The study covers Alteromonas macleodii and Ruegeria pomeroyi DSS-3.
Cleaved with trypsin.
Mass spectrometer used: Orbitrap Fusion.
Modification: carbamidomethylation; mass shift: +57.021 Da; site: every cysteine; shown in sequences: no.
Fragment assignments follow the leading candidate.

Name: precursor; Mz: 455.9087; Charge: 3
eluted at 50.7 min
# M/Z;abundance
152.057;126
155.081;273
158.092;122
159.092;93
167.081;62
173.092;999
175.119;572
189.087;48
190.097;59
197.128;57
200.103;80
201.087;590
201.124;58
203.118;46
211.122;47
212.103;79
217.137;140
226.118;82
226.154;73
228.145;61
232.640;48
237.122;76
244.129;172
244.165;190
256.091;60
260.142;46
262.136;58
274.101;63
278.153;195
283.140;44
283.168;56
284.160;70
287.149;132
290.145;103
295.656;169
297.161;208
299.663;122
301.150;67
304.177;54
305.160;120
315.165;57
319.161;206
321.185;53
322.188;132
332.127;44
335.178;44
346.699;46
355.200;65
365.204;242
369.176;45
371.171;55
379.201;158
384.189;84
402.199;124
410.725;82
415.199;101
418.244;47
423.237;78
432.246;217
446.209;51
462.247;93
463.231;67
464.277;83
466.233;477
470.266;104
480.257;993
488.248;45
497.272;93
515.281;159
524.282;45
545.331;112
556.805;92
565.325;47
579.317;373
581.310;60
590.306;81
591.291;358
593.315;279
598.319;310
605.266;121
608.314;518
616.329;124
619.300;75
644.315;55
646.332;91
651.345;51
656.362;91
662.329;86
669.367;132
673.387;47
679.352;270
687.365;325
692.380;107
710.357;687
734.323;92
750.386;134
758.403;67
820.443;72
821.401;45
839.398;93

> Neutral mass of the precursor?
The expression (m/z − 1.00728) × 3 evaluates to 1364.704 Da.

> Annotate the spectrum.
175.119 y1 +R
322.188 y2 +F
423.237 y3 +T
480.257 y4 +G
608.314 y5 +Q
679.352 y6 +A
750.386 y7 +A
244.129 b2 +KD
301.150 b3 +G
402.199 b4 +T
515.281 b5 +L
616.329 b6 +T
687.365 b7 +A
758.403 b8 +A
158.092 y1-NH3
304.177 y2-H2O
305.160 y2-NH3
203.118 y3-H2O^2+
462.247 y4-H2O
463.231 y4-NH3
590.306 y5-H2O
591.291 y5-NH3
295.656 y5-H2O^2+
662.329 y6-NH3
524.282 y10-H2O^2+
226.118 b2-H2O
283.140 b3-H2O
384.189 b4-H2O
497.272 b5-H2O
598.319 b6-H2O
299.663 b6-H2O^2+
335.178 b7-H2O^2+
256.091 internal DGT-H2O
274.101 internal DGT

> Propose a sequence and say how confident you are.
KDGTLTAAQGTFR (very high)
Further peaks fit a co-eluting peptide: AEMLSTMK, 2+, precursor 455.72. Ions: b2 201.087, y2 278.153, b3 332.127, y3 379.201, y4 466.233, y5 579.317, y6 710.357, y7 839.398